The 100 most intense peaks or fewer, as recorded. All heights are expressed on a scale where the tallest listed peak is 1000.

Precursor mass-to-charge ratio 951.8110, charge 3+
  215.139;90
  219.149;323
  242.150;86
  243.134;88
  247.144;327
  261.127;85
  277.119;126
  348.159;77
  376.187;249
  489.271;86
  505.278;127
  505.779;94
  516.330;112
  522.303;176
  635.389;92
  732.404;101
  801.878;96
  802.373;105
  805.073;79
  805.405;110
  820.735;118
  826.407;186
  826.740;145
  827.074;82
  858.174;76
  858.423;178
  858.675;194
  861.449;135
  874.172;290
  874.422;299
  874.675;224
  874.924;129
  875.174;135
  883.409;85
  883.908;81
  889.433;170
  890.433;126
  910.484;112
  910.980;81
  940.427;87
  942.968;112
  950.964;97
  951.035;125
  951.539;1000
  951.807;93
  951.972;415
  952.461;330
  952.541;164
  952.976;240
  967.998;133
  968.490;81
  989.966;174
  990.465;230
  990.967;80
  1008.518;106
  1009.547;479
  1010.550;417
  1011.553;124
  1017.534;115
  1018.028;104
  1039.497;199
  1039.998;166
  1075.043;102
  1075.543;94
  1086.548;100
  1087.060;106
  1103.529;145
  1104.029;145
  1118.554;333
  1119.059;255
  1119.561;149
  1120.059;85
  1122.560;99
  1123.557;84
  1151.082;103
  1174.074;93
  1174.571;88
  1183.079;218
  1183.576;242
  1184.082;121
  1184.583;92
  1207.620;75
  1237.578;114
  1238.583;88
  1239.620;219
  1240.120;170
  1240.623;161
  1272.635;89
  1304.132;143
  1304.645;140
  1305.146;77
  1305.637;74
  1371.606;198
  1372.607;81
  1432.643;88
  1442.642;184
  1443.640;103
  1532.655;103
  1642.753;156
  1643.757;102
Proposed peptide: VFELESDVDGM[+15.9949]ISAIKEQTLEDQLK
Match confidence: very strong, 99%
PTMs: oxidation on M11; Precursor mass error: +3.9 ppm; Intensity explained: 30%; Bonds covered: 8 of 24; Protein: Microsomal triacylglycerol transfer protein (Mtp, Q9VIH3); Position in protein: 271-295; Organism: Drosophila melanogaster; Precursor neutral mass: 2852.411 Da; Residues the ladder does not order: V1-F2, G10-K25
Fragment matches:
219.15 → a2+
247.14 → b2+
348.16 → internal M[+15.9949]IS
376.19 → b3+
489.27 → b4+
802.37 → b7-H2O+
910.48 → y16++
910.98 → y16++ M+1
951.81 → precursor+++
968.00 → y17++
1008.52 → y18-H2O++
1017.53 → y18++
1018.03 → y18++ M+1
1075.04 → y19++
1075.54 → y19++ M+1
1118.55 → y20++
1119.06 → y20++ M+1
1119.56 → y20++ M+2
1120.06 → y20++ M+3
1151.08 → y21-CH4SO++
1174.07 → y21-H2O++
1174.57 → y21-H2O++ M+1
1183.08 → y21++
1183.58 → y21++ M+1
1184.08 → y21++ M+2
1184.58 → y21++ M+3
1207.62 → y22-CH4SO++
1239.62 → y22++
1240.12 → y22++ M+1
1240.62 → y22++ M+2
1304.13 → y23++

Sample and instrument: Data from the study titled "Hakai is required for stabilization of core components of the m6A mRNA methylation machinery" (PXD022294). The sample material stems from Drosophila melanogaster. Sample conditions: strain: S2R+; material: cells; genotype: control knockdown (lacZ dsRNA). Protease: trypsin. Instrument used: Q Exactive Plus. Fragmentation used: HCD.